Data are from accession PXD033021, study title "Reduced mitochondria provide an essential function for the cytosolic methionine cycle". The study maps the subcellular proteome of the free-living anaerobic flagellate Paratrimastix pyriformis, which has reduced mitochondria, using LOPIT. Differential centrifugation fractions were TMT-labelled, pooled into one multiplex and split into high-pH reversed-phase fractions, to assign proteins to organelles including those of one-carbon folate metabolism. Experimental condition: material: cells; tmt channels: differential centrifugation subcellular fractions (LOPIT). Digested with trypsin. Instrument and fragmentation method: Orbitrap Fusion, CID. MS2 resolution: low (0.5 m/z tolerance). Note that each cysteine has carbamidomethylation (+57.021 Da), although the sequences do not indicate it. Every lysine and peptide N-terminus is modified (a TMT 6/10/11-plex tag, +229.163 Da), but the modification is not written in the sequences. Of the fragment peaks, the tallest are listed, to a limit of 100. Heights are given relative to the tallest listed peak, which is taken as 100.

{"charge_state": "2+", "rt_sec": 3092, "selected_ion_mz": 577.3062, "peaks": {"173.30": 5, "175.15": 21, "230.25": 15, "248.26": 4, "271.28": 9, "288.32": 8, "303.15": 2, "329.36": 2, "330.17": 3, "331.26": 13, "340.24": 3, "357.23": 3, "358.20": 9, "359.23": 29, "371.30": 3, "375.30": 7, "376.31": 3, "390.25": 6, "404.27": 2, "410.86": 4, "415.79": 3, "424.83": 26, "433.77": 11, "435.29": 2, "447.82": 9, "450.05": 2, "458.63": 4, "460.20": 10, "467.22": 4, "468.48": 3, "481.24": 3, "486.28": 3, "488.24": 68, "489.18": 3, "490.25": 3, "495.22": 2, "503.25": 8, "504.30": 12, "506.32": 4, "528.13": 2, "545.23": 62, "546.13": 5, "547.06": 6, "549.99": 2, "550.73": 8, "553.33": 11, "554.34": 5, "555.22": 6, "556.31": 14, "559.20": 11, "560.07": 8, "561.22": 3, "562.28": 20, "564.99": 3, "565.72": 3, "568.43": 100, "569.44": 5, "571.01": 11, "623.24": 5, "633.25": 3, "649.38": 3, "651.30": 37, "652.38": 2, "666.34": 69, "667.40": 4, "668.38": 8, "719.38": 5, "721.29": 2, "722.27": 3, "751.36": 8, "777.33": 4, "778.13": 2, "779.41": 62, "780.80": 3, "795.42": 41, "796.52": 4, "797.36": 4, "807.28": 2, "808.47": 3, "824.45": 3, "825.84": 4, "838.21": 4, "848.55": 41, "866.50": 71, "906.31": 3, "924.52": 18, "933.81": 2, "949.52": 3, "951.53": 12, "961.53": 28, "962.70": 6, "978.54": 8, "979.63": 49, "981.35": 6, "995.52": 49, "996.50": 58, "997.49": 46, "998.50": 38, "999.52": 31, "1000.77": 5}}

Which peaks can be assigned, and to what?
175.15 = y1 +R; 288.32 = y2 +L; 375.30 = y3 +S; 503.25 = y4 +Q; 666.34 = y5 +Y; 795.42 = y6 +E; 359.23 = b1 +E; 488.24 = b2 +E; 651.30 = b3 +Y; 779.41 = b4 +Q; 866.50 = b5 +S; 979.63 = b6 +L; 271.28 = y2-NH3; 357.23 = y3-H2O; 358.20 = y3-NH3; 486.28 = y4-NH3; 649.38 = y5-NH3; 633.25 = b3-H2O; 961.53 = b6-H2O; 331.26 = a1; 460.20 = a2; 623.24 = a3; 751.36 = a4; 951.53 = a6; 568.43 = prec-H2O²⁺; 489.18 = b2+i; 652.38 = b3+i; 667.40 = y5+i; 796.52 = y6+i; 962.70 = b6-H2O+i

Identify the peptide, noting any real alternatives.
EEYQSLR
Assignment confidence: high, 99%

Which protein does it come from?
Nuclear pore complex protein (PAPYR_2969, A0ABQ8UNH9), residues 893 to 899.

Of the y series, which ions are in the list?
y1, y2, y3, y4, y5 and y6.

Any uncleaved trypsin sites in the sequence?
Missed sites: 0.

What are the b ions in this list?
b1, b2, b3, b4, b5 and b6.